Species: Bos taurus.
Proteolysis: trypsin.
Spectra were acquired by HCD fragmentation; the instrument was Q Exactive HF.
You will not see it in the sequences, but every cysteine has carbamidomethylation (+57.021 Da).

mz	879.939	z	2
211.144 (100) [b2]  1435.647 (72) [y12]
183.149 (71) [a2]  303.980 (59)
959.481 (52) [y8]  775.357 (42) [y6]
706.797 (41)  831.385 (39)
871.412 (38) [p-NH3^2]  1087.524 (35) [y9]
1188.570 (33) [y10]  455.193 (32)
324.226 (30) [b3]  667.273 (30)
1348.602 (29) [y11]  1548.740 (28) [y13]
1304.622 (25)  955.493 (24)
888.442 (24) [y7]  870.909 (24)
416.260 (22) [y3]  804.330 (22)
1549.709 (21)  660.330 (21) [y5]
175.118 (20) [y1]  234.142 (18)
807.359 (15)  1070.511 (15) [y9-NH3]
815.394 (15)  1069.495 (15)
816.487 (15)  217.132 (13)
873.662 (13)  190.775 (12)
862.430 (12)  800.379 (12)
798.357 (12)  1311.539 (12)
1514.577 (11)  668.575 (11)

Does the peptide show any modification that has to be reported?
No, there is none to report.

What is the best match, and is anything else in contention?
PLLSCTQALDEDLQR (firm)

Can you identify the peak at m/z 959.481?
Ion: y8. m/z: 959.481. Corresponds to the last 8 residues (ALDEDLQR), charge 1+.

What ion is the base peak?
The ion observed at m/z 211.144 is b2. It represents the first 2 residues (PL), charge 1+.

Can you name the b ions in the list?
b2 and b3.

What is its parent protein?
BAI1 associated protein 3 (BAIAP3, A0AAA9TLY5), residues 805 to 819.